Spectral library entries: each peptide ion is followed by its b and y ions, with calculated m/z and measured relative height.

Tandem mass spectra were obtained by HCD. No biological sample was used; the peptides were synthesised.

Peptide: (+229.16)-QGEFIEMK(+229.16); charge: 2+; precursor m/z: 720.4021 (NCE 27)
> 358.229: 1.00 "b1"
> 376.276: 0.60 "y1"
> 415.250: 0.22 "b2"
> 507.316: 0.89 "y2"
> 544.293: 0.80 "b3"
> 636.359: 0.60 "y3"
> 691.361: 0.60 "b4"
> 749.443: 0.42 "y4"
> 804.445: 0.49 "b5"
> 896.511: 0.60 "y5"
> 933.488: 0.66 "b6"
> 1025.554: 0.13 "y6"
> 1064.528: 0.23 "b7"
> 1082.575: 0.78 "y7"

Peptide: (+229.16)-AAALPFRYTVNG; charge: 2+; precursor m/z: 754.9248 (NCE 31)
> 190.082: 0.11 "y2"
> 301.207: 0.44 "b1"
> 372.244: 0.32 "b2"
> 443.282: 0.59 "b3"
> 478.798: 0.20 "b7²⁺"
> 556.366: 1.00 "b4"
> 610.853: 0.18 "b9²⁺"
> 660.387: 0.22 "b10²⁺"
> 717.409: 0.42 "b11²⁺"
> 800.487: 0.10 "b6"
> 953.484: 0.65 "y8"
> 1066.568: 0.18 "y9"
> 1137.605: 0.23 "y10"
> 1208.642: 0.35 "y11"

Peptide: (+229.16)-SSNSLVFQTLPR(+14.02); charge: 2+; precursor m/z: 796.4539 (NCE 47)
> 189.135: 0.32 "y1"
> 286.187: 0.27 "y2"
> 317.202: 0.29 "b1"
> 399.271: 0.06 "y3"
> 404.234: 0.15 "b2"
> 518.277: 0.36 "b3"
> 605.309: 1.00 "b4"
> 628.378: 0.02 "y5"
> 718.393: 0.97 "b5"
> 775.446: 0.05 "y6"
> 817.462: 0.50 "b6"
> 874.515: 0.02 "y7"
> 964.530: 0.10 "b7"
> 987.599: 0.02 "y8"
> 1092.589: 0.04 "b8"

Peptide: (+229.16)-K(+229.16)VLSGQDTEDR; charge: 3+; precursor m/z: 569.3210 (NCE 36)
> 175.119: 0.73 "y1"
> 290.146: 0.39 "y2"
> 294.218: 0.19 "b1²⁺"
> 343.752: 0.39 "b2²⁺"
> 400.294: 0.38 "b3²⁺"
> 443.810: 0.15 "b4²⁺"
> 472.321: 0.04 "b5²⁺"
> 520.236: 0.47 "y4"
> 536.350: 0.17 "b6²⁺"
> 593.863: 1.00 "b7²⁺"
> 635.263: 0.06 "y5"
> 644.387: 0.22 "b8²⁺"
> 708.909: 0.45 "b9²⁺"
> 766.422: 0.60 "b10²⁺"
> 820.343: 0.06 "y7"
> 907.375: 0.28 "y8"
> 1020.459: 0.12 "y9"
> 1119.528: 0.13 "y10"

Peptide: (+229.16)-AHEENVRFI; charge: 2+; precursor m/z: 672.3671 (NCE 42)
> 279.170: 0.14 "y2"
> 301.207: 0.54 "b1"
> 348.679: 0.46 "b4²⁺"
> 405.701: 1.00 "b5²⁺"
> 435.271: 0.15 "y3"
> 438.266: 0.56 "b2"
> 455.235: 0.12 "b6²⁺"
> 522.267: 0.06 "y8²⁺"
> 533.286: 0.27 "b7²⁺"
> 534.340: 0.12 "y4"
> 567.309: 0.34 "b3"
> 648.383: 0.28 "y5"
> 696.351: 0.28 "b4"
> 777.425: 0.34 "y6"
> 810.394: 0.42 "b5"
> 906.468: 0.29 "y7"
> 909.463: 0.16 "b6"
> 1043.527: 0.26 "y8"

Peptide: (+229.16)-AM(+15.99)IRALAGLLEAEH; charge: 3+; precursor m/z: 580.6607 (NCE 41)
> 156.077: 1.00 "y1"
> 285.119: 0.06 "y2"
> 301.207: 0.04 "b1"
> 356.156: 0.06 "y3"
> 448.243: 0.02 "b2"
> 485.199: 0.02 "y4"
> 515.307: 0.06 "b8²⁺"
> 571.849: 0.17 "b9²⁺"
> 598.283: 0.01 "y5"
> 628.392: 0.11 "b10²⁺"
> 692.913: 0.14 "b11²⁺"
> 728.431: 0.03 "b12²⁺"
> 792.953: 0.01 "b13²⁺"
> 1142.692: 0.01 "b9"

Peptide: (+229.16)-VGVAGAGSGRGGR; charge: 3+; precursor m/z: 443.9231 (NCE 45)
> 175.119: 0.28 "y1"
> 232.140: 0.11 "y2"
> 251.646: 0.05 "y5²⁺"
> 289.162: 0.28 "y3"
> 295.162: 0.03 "y6²⁺"
> 323.673: 0.07 "y7²⁺"
> 329.239: 0.23 "b1"
> 359.191: 0.06 "y8²⁺"
> 386.260: 0.92 "b2"
> 387.702: 0.09 "y9²⁺"
> 423.220: 0.16 "y10²⁺"
> 472.755: 0.08 "y11²⁺"
> 485.328: 1.00 "b3"
> 501.265: 0.27 "y12²⁺"
> 502.284: 0.04 "y5"
> 556.366: 0.31 "b4"
> 613.387: 0.59 "b5"
> 646.338: 0.06 "y7"
> 684.424: 0.05 "b6"
> 717.375: 0.03 "y8"
> 741.446: 0.04 "b7"
> 774.397: 0.07 "y9"
> 845.434: 0.25 "y10"

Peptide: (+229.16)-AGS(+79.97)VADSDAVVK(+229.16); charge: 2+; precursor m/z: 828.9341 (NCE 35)
> 301.207: 0.31 "b1"
> 358.229: 0.25 "b2"
> 376.276: 1.00 "y1"
> 475.344: 0.55 "y2"
> 574.413: 0.16 "y3"
> 645.450: 0.61 "y4"
> 695.333: 0.06 "b5"
> 760.477: 0.07 "y5"
> 810.360: 0.07 "b6"
> 847.509: 0.38 "y6"
> 962.536: 0.08 "y7"
> 1012.419: 0.04 "b8"
> 1033.573: 0.15 "y8"
> 1132.641: 0.07 "y9"
> 1281.593: 0.02 "b11"